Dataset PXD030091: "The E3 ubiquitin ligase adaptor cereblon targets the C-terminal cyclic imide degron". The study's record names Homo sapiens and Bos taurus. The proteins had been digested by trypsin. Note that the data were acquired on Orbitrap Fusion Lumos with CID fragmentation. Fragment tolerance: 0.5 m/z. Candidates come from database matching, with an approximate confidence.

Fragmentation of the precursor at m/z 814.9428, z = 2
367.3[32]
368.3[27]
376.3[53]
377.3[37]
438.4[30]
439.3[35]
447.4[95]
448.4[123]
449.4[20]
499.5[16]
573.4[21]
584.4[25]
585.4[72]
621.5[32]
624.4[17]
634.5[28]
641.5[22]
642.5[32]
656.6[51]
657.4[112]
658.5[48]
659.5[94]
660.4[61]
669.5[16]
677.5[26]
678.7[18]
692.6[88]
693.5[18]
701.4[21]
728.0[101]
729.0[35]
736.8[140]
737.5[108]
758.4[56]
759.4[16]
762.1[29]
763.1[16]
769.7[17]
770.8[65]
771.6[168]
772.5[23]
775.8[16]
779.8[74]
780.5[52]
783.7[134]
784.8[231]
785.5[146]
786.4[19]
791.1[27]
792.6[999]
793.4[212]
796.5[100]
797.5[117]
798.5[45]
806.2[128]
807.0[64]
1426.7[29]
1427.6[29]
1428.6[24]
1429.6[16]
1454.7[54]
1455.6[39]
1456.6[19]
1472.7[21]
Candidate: [TMT6plex]-AGSQGGR[Dimethyl]GGGAQAAAR
Confidence in the match: 30%
Other contenders: other - 70%
Identified fragments:
701.4 y8
758.4 y9
573.4 b4
692.6 b14++
1454.7 b15
728.0 b15++
659.5 a6
806.2 parent-H2O++
759.4 y9 M+1
1455.6 b15 M+1